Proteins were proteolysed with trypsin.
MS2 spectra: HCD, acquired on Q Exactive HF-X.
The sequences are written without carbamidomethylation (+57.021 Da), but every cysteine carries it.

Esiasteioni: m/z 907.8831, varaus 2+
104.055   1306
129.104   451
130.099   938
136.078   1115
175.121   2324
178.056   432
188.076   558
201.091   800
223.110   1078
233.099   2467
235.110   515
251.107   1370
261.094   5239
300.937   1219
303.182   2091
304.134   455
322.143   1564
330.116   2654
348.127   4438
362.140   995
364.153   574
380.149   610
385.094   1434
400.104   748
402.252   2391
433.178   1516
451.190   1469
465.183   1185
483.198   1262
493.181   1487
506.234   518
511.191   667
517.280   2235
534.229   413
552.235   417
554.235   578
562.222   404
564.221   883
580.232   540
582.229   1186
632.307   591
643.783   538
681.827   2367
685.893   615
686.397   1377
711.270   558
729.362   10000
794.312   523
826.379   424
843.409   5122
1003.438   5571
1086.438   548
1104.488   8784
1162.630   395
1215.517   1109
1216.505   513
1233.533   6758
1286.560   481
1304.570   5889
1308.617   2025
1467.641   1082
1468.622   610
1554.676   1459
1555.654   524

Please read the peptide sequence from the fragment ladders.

The precursor has m/z 907.8831 and charge 2+, which gives a neutral mass of 1813.752 Da.

The y series goes from the C-terminus, and its starting value is water plus a proton (19.018):
y1 175.121: +156.103 = R
y2 303.182: +128.061 = Q
y3 402.252: +99.070 = V
y4 517.280: +115.028 = D
y5 632.307: +115.027 = D
y6 729.362: +97.055 = P
y7 843.409: +114.047 = N
y8 1003.438: +160.029 = C(+57.02)
y9 1104.488: +101.050 = T
y10 1233.533: +129.045 = E
y11 1304.570: +71.037 = A
y12 1467.641: +163.071 = Y
y13 1554.676: +87.035 = S
Going from the last y ion to the whole peptide (MH+): 260.08 = tentatively E + M, order unknown

b ladder from the N-terminus, baseline proton = 1.007:
b2 261.094: +260.087 = tentatively E + M, order unknown
b3 348.127: +87.033 = S
b4 511.191: +163.064 = Y
b5 582.229: +71.038 = A
b6 711.270: +129.041 = E

Partial sequence: <260.087>SYAETCNPDDVQR.

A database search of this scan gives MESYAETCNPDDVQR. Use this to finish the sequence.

Gap 260.087 -> ME (260.083)
Calculated mass 1813.725 Da; observed 1813.752 Da.

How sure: confident, 99%
Fragment annotation:
| m/z | ion |
|---|---|
| 729.362 | y6 |
| 1104.488 | y9 |
| 1233.533 | y10 |
| 1304.570 | y11 |
| 1003.438 | y8 |
| 261.094 | b2 |
| 843.409 | y7 |
| 348.127 | b3 |
| 330.116 | b3-H2O |
| 233.099 | a2 |
| 402.252 | y3 |
| 175.121 | y1 |
| 517.280 | y4 |
| 303.182 | y2 |
| 322.143 | int(SYA) |
| 493.181 | b4-H2O |
| 451.190 | int(ESYA) |
| 1554.676 | y13 |
| 251.107 | int(SY) |
| 104.055 | M immonium |
| 483.198 | a4 |
| 582.229 | b5 |
| 136.078 | Y immonium |
| 1215.517 | y10-H2O |
| 1467.641 | y12 |
| 223.110 | int(SY-CO) |
| 362.140 | int(ESY-H2O) |
| 564.221 | b5-H2O |
| 201.091 | int(AE) |
| 511.191 | b4 |
| 380.149 | int(ESY) |
| 632.307 | y5 |
| 554.235 | a5 |
| 364.153 | int(YAE) |
| 711.270 | b6 |
| 643.783 | y11-H2O^2+ |
| 794.312 | b7-H2O |
| 235.110 | int(YA) |
| 1216.505 | y10-NH3 |
| 1286.560 | y11-H2O |
| 304.134 | int(SYA-H2O) |
| 826.379 | y7-NH3 |